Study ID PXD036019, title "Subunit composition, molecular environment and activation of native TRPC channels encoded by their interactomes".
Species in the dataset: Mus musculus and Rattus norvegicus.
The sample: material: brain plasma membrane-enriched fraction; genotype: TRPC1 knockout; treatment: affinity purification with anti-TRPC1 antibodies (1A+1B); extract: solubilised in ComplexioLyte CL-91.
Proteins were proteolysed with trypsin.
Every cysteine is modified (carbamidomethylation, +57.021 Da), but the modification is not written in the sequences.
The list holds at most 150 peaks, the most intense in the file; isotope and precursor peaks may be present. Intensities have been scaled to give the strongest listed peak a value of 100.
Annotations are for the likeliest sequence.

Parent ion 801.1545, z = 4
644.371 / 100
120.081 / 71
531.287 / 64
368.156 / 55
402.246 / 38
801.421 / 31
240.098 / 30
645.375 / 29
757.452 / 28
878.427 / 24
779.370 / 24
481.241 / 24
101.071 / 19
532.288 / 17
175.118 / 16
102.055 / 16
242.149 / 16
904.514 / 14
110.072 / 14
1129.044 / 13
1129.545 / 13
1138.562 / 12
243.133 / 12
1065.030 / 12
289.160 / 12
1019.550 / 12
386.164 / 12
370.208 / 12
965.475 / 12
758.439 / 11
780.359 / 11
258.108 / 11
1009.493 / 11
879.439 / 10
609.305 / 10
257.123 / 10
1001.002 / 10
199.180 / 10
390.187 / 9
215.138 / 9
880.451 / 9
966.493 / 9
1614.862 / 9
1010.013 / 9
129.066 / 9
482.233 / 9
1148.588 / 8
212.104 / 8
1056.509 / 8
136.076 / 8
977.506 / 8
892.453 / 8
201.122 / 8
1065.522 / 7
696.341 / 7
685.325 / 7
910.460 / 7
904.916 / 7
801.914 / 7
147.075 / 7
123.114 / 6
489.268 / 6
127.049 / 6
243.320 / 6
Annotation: y1 +R at 175.118 | y2 +N at 289.160 | y3 +L at 402.246 | y4 +E at 531.287 | y5 +L at 644.371 | y6 +L at 757.452 | y7 +F at 904.514 | y8 +D at 1019.550 | y9 +E at 1148.588 | y17++ at 1009.493 | b2 +EQ at 258.108 | b3 +Q at 386.164 | y16-NH3++ at 965.475 | y18-NH3++ at 1065.030 | y19-NH3++ at 1129.044 | b2-H2O at 240.098 | b3-H2O at 368.156 | b4-H2O at 481.241 | b5-H2O at 609.305 | b8-H2O at 910.460 | a1 at 102.055 | int(TL) at 215.138 | int(QL) at 242.149 | int(EI) at 243.133 | int(QQ) at 257.123 | int(QQL) at 370.208 | int(DFLL) at 489.268 | Imm-Q at 101.071 | Imm-H at 110.072 | Imm-F at 120.081 | y4 isotope at 532.288 | y5 isotope at 645.375 | y18-NH3++ isotope at 1065.522 | y19-NH3++ isotope at 1129.545
Call: EQQLQSTLQQAQGFHSEIEDFLLELNR - 0.99
Modified residues: none; Molecular formula: C139H217N39O48; Theoretical neutral mass: 3200.5738 Da; Error: +4.7 ppm; Matched intensity: 71%; Cleavages seen: 12 of 26; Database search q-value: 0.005; From protein: Microtubule-actin cross-linking factor 1, isoforms 6/7 (Macf1, Q69ZZ9)